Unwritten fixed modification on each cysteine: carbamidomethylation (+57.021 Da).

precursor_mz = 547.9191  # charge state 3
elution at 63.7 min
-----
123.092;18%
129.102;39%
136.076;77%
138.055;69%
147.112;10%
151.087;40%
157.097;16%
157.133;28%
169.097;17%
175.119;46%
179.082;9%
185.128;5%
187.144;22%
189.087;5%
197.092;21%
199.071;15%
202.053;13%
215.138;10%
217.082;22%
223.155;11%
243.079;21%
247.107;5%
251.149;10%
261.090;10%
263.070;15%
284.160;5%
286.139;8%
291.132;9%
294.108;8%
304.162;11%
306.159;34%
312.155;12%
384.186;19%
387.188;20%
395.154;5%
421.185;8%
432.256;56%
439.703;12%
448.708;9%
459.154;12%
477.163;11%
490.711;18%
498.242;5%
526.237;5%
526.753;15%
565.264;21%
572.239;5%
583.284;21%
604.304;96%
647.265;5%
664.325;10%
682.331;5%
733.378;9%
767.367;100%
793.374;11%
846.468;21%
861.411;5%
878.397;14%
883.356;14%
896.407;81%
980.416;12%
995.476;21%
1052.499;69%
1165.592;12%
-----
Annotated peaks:
- 175.119: y1 +R
- 304.162: y2 +E
- 432.256: y3 +K
- 604.304: y5 +GD
- 767.367: y6 +Y
- 384.186: y6++
- 896.407: y7 +E
- 448.708: y7++
- 995.476: y8 +V
- 498.242: y8++
- 1052.499: y9 +G
- 526.753: y9++
- 1165.592: y10 +L
- 261.090: b2 +(+42.01)-AM(+15.99)
- 477.163: b4 +DT
- 647.265: b6 +LG
- 878.397: y7-H2O
- 439.703: y7-H2O++
- 682.331: y12-H2O++
- 197.092: b2-CH4SO
- 243.079: b2-H2O
- 459.154: b4-H2O
- 572.239: b5-H2O
- 129.102: int. GV-CO
- 157.097: int. GV
- 187.144: int. TL-CO
- 189.087: int. DT-CO
- 199.071: int. DT-H2O
- 215.138: int. TL
- 217.082: int. DT
- 263.070: int. M(+15.99)D
- 286.139: int. GVE
- 387.188: int. DTLG
- 136.076: imm. Y
Likeliest peptide: (+42.01)-AM(+15.99)DTLGVEYGDKER [0.85]; else something else [0.15]
Mods: acetylation on the N-terminus and oxidation on M2
Chemical formula: C68H108N18O27S
Explained intensity: 66%
Bond coverage: 10 of 13
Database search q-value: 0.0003
Protein's organism: Mus musculus
Observed mass: 1640.735 Da

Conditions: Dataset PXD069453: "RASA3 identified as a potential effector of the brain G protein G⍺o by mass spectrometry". Species: Mus musculus. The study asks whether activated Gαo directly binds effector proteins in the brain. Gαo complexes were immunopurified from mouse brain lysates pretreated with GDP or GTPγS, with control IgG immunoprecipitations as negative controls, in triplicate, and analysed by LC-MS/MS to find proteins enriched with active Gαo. Sample details: material: whole brain lysate immunoprecipitate; treatment: anti-Gαo IP, GTPγS; dose: 100 µM nucleotide; extract: gel plug in-gel tryptic digest. Proteolysis: trypsin. The spectra were recorded on Q Exactive Plus.